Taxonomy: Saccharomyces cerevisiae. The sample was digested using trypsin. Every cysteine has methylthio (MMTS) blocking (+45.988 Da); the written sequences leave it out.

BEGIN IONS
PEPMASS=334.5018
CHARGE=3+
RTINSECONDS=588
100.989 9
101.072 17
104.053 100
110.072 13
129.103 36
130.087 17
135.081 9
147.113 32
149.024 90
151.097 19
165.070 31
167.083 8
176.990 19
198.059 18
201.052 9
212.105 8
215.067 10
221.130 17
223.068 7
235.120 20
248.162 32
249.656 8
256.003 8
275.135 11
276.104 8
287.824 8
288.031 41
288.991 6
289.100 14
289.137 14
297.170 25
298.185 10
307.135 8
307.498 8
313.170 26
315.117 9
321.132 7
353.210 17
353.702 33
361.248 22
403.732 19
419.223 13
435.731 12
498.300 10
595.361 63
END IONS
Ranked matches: {"MM(+15.99)QPHLTK": "75%", "M(+15.99)MQPHLTK": "25%"}
The site of the modification is ambiguous.
Taxon: Saccharomyces cerevisiae
Fragment ions under the best match: 101.072 (imm(Q)) | 104.053 (imm(M)) | 110.072 (imm(H)) | 129.103 (y1-18) | 130.087 (y1-17) | 147.113 (y1) | 235.120 (int. PH) | 248.162 (y2) | 249.656 (y4^2) | 276.104 (int. M(+15.99)Q) | 298.185 (y5^2) | 313.170 (p-64^3) | 321.132 (b5^2) | 353.210 (y6-18^2) | 353.702 (y6-17^2) | 361.248 (y3) | 403.732 (y7-64^2) | 435.731 (y7^2) | 498.300 (y4) | 595.361 (y5)